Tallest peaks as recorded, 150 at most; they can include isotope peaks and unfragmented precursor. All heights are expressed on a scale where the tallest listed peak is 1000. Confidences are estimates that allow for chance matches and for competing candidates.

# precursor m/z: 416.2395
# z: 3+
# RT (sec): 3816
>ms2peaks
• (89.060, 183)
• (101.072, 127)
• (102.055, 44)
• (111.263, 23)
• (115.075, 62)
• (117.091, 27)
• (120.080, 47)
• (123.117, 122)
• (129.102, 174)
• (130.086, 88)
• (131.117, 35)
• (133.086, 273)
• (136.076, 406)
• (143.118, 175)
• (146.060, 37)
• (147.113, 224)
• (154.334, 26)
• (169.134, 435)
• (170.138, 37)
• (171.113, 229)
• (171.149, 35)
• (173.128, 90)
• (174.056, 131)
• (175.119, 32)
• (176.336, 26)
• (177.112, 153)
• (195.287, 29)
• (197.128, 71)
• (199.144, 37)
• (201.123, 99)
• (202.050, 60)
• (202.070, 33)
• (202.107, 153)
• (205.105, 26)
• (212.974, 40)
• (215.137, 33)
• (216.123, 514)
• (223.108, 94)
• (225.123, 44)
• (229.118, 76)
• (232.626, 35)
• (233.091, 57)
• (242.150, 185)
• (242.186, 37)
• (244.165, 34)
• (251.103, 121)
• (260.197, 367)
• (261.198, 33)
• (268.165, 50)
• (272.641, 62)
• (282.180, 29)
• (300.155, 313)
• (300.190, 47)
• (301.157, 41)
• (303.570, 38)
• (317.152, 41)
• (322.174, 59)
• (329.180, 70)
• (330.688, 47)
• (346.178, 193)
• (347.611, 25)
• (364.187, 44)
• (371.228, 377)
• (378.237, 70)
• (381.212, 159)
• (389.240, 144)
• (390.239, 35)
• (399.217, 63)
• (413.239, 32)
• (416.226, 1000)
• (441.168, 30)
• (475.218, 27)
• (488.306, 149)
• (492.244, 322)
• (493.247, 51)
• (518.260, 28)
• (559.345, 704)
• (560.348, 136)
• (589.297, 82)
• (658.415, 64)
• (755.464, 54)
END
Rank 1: YSLQPVAVELK
Certainty: firm, 99%
Chemical formula: C58H95N13O17 | Mass error: -0.2 ppm | Matched intensity: 61% | Cleavages seen: 9 of 10 | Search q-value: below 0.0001
Peak labels:
y1	147.113
y2	260.197
y3	389.240
y4	488.306
y5	559.345
y6	658.415
y7	755.464
y7 2+	378.237
b2	251.103
b3	364.187
b4	492.244
b5	589.297
y1-H2O	129.102
y1-NH3	130.086
y2-H2O	242.186
y3-H2O	371.228
b2-H2O	233.091
b3-H2O	346.178
b4-NH3	475.218
a2	223.108
int VA-CO	143.118
int PV-CO	169.134
int VA	171.113
int SL-CO	173.128
int PV	197.128
int SL	201.123
int VE	229.118
int LQ	242.150
int PVA	268.165
int AVE	300.155
int SLQ	329.180
int AVEL	413.239
imm. Q	101.072
imm. E	102.055
imm. Y	136.076
int PV-CO isotope	170.138
y2 isotope	261.198
int AVE isotope	301.157
b4 isotope	493.247
y5 isotope	560.348

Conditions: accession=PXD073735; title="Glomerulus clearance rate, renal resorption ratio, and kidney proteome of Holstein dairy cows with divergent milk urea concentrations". The analysed material came from Bos taurus. Conditions of this sample: strain: German Holstein; material: kidney cortex and medulla; medium: total mixed ration, 15% crude protein. Proteins were cut into peptides with trypsin. Spectra were acquired on Q Exactive HF.